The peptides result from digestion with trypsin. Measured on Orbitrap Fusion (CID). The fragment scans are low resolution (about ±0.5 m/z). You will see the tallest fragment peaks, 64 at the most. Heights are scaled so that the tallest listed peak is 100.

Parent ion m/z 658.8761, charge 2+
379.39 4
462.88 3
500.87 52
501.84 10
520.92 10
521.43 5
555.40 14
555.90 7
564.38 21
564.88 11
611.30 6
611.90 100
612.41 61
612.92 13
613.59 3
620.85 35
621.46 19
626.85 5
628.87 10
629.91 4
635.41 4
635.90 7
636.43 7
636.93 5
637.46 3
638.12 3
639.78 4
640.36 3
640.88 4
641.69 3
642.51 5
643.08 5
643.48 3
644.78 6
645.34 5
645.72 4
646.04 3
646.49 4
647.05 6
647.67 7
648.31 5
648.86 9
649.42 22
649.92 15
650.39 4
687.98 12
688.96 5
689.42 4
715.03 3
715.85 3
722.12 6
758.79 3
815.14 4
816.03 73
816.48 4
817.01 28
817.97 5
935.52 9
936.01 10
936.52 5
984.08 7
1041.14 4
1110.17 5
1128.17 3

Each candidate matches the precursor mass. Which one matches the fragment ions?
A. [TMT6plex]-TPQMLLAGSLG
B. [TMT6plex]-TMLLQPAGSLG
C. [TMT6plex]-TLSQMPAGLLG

B. Matched b and y ions by option: 5 for A, 7 for B and 1 for C.

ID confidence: fairly confident
What each peak is:
y(6)	500.87
y(7)	628.87
b(4)	687.98
b(5)	816.03
b(7)	984.08
b(8)	1041.14
b(9)	1128.17
y(7)-NH3	611.90
b(9)-H2O	1110.17
parent-H2O²⁺	649.42
y(6) M+1	501.84
y(7) M+1	629.91
b(4) M+1	688.96